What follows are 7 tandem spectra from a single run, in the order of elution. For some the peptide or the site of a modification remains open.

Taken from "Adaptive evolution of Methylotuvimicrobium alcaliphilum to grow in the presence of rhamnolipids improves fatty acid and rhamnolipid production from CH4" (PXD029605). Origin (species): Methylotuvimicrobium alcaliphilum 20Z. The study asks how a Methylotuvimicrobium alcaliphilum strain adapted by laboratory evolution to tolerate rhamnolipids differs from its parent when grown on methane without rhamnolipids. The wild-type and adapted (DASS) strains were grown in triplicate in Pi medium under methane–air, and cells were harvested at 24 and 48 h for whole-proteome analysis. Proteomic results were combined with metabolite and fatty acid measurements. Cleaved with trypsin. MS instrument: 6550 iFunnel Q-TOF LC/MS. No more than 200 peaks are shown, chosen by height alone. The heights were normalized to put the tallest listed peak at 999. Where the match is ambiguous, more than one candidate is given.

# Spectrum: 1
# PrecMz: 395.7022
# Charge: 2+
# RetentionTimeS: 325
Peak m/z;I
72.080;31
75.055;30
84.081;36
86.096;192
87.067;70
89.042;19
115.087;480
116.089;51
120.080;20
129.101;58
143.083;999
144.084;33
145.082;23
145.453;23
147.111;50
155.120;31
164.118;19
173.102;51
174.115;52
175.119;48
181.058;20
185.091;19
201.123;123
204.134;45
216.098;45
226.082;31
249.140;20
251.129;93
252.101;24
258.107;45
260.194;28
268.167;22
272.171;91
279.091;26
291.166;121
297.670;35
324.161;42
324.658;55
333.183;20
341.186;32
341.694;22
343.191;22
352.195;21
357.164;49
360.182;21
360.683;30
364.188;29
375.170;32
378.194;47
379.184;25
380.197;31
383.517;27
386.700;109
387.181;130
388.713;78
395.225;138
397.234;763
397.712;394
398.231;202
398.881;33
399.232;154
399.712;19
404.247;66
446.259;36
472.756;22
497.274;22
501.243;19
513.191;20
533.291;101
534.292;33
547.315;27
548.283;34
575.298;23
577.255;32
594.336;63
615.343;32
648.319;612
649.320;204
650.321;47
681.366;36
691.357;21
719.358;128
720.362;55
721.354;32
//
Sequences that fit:
1. AADELSGK | 90%
PTMs: none
Theoretical neutral mass: 789.3868 Da
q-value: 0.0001
Identified fragments: 84.081 (Imm-K-NH3), 86.096 (Imm-L/I), 115.087 (a2), 116.089 (a2 13C), 129.101 (y1-H2O), 143.083 (b2), 144.084 (b2 13C), 147.111 (y1), 201.123 (internal-LS), 204.134 (y2), 258.107 (b3), 291.166 (y3), 324.658 (y6²⁺), 360.182 (y7²⁺), 386.700 (prec-H2O²⁺), 387.181 (prec-NH3²⁺), 404.247 (y4), 533.291 (y5), 534.292 (y5 13C), 648.319 (y6), 649.320 (y6 13C), 650.321 (y6 13C2), 719.358 (y7), 720.362 (y7 13C)

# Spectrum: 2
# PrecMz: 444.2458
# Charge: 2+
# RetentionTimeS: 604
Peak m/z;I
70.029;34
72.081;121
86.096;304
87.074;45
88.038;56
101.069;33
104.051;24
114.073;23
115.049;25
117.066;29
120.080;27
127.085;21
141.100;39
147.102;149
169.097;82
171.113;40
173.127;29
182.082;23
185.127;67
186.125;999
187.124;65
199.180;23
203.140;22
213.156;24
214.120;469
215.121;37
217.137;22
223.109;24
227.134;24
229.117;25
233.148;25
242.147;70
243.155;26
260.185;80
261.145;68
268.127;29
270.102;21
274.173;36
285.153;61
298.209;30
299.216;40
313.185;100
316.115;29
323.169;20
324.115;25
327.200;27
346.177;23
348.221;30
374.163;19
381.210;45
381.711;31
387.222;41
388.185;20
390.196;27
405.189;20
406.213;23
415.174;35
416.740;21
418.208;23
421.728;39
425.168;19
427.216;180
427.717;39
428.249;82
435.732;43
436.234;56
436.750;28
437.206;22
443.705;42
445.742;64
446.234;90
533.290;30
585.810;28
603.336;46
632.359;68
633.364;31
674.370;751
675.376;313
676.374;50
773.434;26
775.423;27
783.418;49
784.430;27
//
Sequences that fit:
1. NVADEVIK | 65%
Identified fragments: 72.081 (Imm-V), 86.096 (Imm-L/I), 88.038 (Imm-D), 171.113 (internal-VA), 186.125 (a2), 214.120 (b2), 229.117 (internal-EV), 268.127 (b3-NH3), 285.153 (b3), 316.115 (internal-ADE), 387.222 (y7²⁺), 435.732 (prec-NH3²⁺), 603.336 (y5), 674.370 (y6), 675.376 (y6 13C), 676.374 (y6 13C2), 773.434 (y7)

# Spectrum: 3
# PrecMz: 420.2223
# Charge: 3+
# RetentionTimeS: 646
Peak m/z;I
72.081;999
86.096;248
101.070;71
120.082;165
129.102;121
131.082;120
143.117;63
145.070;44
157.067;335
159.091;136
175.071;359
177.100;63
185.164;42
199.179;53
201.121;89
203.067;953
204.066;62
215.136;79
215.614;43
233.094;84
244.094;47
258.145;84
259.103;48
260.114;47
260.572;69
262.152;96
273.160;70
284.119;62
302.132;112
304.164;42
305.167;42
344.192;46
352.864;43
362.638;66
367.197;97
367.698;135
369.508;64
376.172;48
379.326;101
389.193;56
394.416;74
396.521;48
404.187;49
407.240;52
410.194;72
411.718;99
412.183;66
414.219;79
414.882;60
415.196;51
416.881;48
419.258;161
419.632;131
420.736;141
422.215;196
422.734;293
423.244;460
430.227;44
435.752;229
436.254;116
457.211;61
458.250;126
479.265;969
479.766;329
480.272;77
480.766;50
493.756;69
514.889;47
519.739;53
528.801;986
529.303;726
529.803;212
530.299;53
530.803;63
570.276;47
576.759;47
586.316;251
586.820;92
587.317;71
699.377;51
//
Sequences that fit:
1. SDVSGGGIKPWR | 99%
PTMs: none
Theoretical neutral mass: 1257.6466 Da
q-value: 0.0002
Identified fragments: 72.081 (Imm-V), 86.096 (Imm-L/I), 159.091 (Imm-W), 175.071 (a2), 203.067 (b2), 259.103 (internal-SGGG), 284.119 (b3-H2O), 302.132 (b3), 407.240 (y7²⁺), 414.219 (prec-H2O³⁺), 435.752 (y8²⁺), 436.254 (y8²⁺ 13C), 458.250 (y3), 479.265 (y9²⁺), 479.766 (y9²⁺ 13C), 480.272 (y9²⁺ 13C2), 528.801 (y10²⁺), 529.303 (y10²⁺ 13C), 529.803 (y10²⁺ 13C2), 586.316 (y11²⁺), 586.820 (y11²⁺ 13C), 587.317 (y11²⁺ 13C2)

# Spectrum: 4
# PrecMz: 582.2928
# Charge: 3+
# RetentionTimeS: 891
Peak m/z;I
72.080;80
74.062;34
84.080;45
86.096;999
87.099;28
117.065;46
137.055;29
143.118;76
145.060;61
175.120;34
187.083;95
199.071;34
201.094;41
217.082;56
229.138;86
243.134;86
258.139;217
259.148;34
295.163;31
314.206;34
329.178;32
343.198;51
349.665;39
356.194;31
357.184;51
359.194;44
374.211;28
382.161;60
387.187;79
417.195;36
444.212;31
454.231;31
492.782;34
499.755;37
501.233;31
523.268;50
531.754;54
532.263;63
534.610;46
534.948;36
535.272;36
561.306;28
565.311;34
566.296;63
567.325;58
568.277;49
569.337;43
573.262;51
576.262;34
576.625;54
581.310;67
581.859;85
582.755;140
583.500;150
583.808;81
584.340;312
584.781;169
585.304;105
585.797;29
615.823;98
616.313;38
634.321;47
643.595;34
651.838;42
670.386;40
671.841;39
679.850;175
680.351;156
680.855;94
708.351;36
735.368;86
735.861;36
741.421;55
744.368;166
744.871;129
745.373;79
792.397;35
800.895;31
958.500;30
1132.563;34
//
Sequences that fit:
1. SGIEGAVSSSEATTAHLK | 99%
PTMs: none
Theoretical neutral mass: 1743.8639 Da
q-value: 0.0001
Identified fragments: 72.080 (Imm-V), 84.080 (Imm-K-NH3), 86.096 (Imm-L/I), 87.099 (Imm-L/I 13C), 117.065 (a2), 145.060 (b2), 199.071 (internal-SE-H2O), 217.082 (internal-SE), 243.134 (internal-IE), 258.139 (b3), 359.194 (a4), 387.187 (b4), 444.212 (b5), 566.296 (y11²⁺), 569.337 (y5), 576.625 (prec-NH3³⁺), 615.823 (y12²⁺), 670.386 (y6), 679.850 (y14²⁺), 680.351 (y14²⁺ 13C), 680.855 (y14²⁺ 13C2), 735.368 (y15-H2O²⁺), 741.421 (y7), 744.368 (y15²⁺), 744.871 (y15²⁺ 13C), 745.373 (y15²⁺ 13C2), 792.397 (y16-NH3²⁺), 800.895 (y16²⁺)

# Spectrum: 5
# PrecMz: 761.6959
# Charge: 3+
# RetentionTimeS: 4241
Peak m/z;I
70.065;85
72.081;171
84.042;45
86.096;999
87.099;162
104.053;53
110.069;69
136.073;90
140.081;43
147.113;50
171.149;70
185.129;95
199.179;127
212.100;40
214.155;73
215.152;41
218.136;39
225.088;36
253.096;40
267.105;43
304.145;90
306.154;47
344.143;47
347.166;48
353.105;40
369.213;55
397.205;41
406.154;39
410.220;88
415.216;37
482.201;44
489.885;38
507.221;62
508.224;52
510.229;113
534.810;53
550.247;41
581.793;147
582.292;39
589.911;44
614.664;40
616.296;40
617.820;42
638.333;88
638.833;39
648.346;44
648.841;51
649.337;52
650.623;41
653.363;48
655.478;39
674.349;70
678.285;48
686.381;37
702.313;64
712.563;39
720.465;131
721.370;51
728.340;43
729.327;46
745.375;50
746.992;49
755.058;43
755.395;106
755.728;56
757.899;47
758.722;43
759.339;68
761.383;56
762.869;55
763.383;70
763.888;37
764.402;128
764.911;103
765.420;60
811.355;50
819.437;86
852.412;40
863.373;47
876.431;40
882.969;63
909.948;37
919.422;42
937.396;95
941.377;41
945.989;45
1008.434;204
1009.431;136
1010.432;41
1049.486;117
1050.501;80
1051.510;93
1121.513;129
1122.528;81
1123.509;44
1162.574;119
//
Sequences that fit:
1. DHGSLPLVDDILADSDLDNMK | 99%
PTMs: none
Theoretical neutral mass: 2282.0736 Da
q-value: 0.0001
Identified fragments: 70.065 (Imm-P), 72.081 (Imm-V), 86.096 (Imm-L/I), 87.099 (Imm-L/I 13C), 104.053 (Imm-M), 110.069 (Imm-H), 147.113 (y1), 185.129 (internal-LA), 253.096 (b2), 304.145 (b6²⁺), 344.143 (internal-DDI), 410.220 (b8²⁺), 507.221 (y4), 510.229 (b5), 581.793 (b11²⁺), 582.292 (b11²⁺ 13C), 638.333 (b12²⁺), 638.833 (b12²⁺ 13C), 819.437 (b8), 937.396 (y8), 1008.434 (y9), 1009.431 (y9 13C), 1010.432 (y9 13C2), 1049.486 (b10), 1121.513 (y10), 1162.574 (b11)

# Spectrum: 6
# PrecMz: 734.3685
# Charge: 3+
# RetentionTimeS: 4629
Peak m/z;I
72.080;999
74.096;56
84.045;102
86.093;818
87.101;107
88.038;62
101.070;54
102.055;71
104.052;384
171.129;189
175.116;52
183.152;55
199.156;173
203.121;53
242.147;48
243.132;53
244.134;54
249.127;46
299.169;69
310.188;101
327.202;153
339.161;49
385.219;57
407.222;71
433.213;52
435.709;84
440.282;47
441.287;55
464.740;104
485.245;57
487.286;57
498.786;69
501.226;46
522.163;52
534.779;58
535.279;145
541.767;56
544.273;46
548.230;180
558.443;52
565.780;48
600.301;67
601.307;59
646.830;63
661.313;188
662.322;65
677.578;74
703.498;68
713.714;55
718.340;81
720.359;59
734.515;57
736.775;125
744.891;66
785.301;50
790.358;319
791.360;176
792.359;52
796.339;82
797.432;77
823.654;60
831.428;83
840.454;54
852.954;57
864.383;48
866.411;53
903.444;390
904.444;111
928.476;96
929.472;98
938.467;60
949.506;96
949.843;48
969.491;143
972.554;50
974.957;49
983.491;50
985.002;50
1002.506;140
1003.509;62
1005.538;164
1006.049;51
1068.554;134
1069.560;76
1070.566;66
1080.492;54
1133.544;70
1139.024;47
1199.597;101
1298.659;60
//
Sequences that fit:
1. VVQLGDEVEVMVLEIDEER | 99%
PTMs: none
Theoretical neutral mass: 2200.0933 Da
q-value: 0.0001
Identified fragments: 72.080 (Imm-V), 84.045 (Imm-E-H2O), 86.093 (Imm-L/I), 88.038 (Imm-D), 101.070 (Imm-Q), 102.055 (Imm-E), 104.052 (Imm-M), 175.116 (y1), 299.169 (internal-QLG), 327.202 (b3), 440.282 (b4), 548.230 (y4), 661.313 (y5), 790.358 (y6), 791.360 (y6 13C), 792.359 (y6 13C2), 840.454 (b8), 903.444 (y7), 904.444 (y7 13C), 969.491 (b9), 1002.506 (y8), 1003.509 (y8 13C), 1068.554 (b10), 1069.560 (b10 13C), 1070.566 (b10 13C2), 1133.544 (y9), 1199.597 (b11), 1298.659 (b12)

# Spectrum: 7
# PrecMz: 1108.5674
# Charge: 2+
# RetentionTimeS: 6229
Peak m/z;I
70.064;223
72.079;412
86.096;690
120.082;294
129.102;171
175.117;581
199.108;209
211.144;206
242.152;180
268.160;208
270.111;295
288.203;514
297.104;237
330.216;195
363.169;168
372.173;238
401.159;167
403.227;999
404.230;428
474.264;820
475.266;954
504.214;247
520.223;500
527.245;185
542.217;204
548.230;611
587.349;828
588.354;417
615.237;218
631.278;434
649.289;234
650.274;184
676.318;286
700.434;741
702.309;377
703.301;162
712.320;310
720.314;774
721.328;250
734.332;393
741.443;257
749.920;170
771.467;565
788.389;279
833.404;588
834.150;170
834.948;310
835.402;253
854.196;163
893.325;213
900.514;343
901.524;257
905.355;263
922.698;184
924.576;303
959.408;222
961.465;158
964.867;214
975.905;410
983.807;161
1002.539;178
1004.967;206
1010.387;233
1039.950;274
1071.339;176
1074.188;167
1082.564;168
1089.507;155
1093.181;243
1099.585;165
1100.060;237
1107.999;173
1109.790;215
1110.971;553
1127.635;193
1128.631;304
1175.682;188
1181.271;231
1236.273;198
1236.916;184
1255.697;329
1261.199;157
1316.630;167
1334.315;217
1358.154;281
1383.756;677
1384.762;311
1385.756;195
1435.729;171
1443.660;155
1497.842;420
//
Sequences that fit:
1. VDFDATAIQQNLEALLADLR | 90%
PTMs: none
Theoretical neutral mass: 2215.1485 Da
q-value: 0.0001
Identified fragments: 72.079 (Imm-V), 86.096 (Imm-L/I), 120.082 (Imm-F), 175.117 (y1), 288.203 (y2), 403.227 (y3), 404.230 (y3 13C), 474.264 (y4), 548.230 (b5), 587.349 (y5), 588.354 (y5 13C), 631.278 (b6-H2O), 649.289 (b6), 700.434 (y6), 702.309 (b7-H2O), 720.314 (b7), 771.467 (y7), 833.404 (b8), 834.948 (y15²⁺), 900.514 (y8), 901.524 (y8 13C), 961.465 (b9), 1089.507 (b10), 1099.585 (prec-H2O²⁺), 1100.060 (prec-NH3²⁺), 1127.635 (y10), 1255.697 (y11), 1316.630 (b12), 1383.756 (y12), 1384.762 (y12 13C), 1385.756 (y12 13C2)